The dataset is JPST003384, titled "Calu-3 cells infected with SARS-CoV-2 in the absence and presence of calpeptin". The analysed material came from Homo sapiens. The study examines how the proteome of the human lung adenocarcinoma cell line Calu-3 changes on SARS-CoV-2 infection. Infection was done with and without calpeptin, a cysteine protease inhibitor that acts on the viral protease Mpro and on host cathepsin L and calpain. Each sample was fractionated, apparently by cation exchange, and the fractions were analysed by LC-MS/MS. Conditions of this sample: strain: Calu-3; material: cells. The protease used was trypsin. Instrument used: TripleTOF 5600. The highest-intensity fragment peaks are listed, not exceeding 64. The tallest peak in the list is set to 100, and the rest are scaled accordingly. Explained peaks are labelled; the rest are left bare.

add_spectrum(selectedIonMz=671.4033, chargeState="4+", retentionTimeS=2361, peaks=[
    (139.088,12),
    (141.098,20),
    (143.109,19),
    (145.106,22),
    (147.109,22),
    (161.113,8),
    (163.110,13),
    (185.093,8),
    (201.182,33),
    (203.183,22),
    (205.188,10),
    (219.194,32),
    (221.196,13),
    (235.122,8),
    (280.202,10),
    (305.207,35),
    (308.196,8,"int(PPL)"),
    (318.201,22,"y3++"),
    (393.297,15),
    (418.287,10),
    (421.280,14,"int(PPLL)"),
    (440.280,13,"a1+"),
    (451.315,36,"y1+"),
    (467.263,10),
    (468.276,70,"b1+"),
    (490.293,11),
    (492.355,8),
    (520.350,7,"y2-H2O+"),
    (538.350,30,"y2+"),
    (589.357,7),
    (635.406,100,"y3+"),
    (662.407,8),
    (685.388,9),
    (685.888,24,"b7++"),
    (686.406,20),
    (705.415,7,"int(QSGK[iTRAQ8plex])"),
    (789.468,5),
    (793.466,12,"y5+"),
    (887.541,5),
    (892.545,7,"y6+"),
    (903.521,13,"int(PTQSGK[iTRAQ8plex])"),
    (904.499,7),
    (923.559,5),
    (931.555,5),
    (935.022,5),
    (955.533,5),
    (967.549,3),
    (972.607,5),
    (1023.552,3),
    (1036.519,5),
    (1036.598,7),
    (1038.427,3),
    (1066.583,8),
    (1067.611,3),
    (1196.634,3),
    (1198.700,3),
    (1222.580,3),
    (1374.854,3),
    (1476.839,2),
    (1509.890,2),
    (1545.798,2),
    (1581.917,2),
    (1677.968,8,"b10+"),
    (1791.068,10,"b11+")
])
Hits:
#1 [iTRAQ8plex]-YPTQSGK[iTRAQ8plex]PPLLVSAPSK[iTRAQ8plex] (0.99)
PTMs: an iTRAQ 8-plex tag on the N-terminus, an iTRAQ 8-plex tag on K7 and an iTRAQ 8-plex tag on K17; Explained intensity: 44%; Bond coverage: 8 of 16; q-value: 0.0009; From protein: ATP-dependent RNA helicase DDX24 (DDX24, Q9GZR7); Residues: 809-825